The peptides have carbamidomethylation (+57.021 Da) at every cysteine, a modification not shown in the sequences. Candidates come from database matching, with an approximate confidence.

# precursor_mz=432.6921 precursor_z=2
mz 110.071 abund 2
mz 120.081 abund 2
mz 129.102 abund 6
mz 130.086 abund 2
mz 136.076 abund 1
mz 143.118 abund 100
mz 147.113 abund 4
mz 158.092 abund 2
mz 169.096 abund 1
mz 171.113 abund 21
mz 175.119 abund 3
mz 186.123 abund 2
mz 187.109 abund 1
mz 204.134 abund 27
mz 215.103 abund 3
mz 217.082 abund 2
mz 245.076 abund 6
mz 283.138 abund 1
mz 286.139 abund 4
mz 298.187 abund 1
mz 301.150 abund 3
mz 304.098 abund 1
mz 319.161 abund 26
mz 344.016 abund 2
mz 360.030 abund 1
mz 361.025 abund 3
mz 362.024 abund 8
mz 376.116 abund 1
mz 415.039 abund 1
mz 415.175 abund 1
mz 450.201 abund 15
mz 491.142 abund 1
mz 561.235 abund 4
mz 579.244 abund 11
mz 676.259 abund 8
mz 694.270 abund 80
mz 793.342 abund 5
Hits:
1) AVDEMN[Deamidated]GK	99%
Mods: deamidation on N6 | Formula: C34H57N9O15S | Mass error: +0.2 ppm | Explained intensity: 92%
Matched peaks: 143.118 a2 | 694.270 y6 | 204.134 y2 | 319.161 y3 | 171.113 b2 | 450.201 y4 | 579.244 y5 | 676.259 y6-H2O | 129.102 y1-H2O | 245.076 internal DE | 793.342 y7 | 286.139 b3 | 561.235 y5-H2O | 147.113 y1 | 301.150 y3-H2O | 215.103 internal VD | 186.123 y2-H2O | 217.082 internal DE-CO | 130.086 y1-NH3 | 187.109 y2-NH3 | 491.142 internal DEMN[Deamidated] | 376.116 internal DEM | 304.098 internal MN[Deamidated]G

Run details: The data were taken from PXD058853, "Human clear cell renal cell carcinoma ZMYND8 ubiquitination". The analysed material came from Homo sapiens. The study asks how the ubiquitin ligase adaptor SPOP modifies ZMYND8 in clear cell renal cell carcinoma and drives mTOR inhibitor resistance. For this dataset, tagged ZMYND8 was co-expressed with ubiquitin and SPOP in 293T cells and immunopurified (anti-HA or anti-Flag) to map ubiquitination sites. Conditions of this sample: strain: HEK293T; material: cell lysate immunoprecipitate; genotype: overexpression of tagged ZMYND8, ubiquitin and SPOP. The protein sample was treated with trypsin for digestion. Recorded on LTQ Orbitrap Elite. Multiply charged fragments may be listed at their singly charged m/z, since the data were charge-deconvoluted.